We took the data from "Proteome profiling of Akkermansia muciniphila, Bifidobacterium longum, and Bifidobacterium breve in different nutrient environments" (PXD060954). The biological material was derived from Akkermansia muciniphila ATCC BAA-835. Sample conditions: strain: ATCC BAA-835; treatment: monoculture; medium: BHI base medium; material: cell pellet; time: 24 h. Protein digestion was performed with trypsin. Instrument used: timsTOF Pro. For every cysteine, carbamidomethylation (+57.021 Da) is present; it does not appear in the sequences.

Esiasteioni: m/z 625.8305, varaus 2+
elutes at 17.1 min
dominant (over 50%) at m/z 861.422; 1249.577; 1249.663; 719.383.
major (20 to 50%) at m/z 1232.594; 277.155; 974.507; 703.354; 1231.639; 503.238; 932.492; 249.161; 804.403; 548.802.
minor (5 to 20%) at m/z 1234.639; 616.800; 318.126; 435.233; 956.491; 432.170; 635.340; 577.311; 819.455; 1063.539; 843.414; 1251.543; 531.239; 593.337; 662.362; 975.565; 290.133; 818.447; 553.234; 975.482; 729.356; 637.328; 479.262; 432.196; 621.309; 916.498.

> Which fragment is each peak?
y4 503.238; y6 703.354; y7 804.403; y8 861.422; y9 974.507; b2 277.155; b6 635.340; b8 819.455; b9 975.565; y8-H2O 843.414; y9-H2O 956.491; a2 249.161

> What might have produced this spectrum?
YLLGTSIARPC (confident)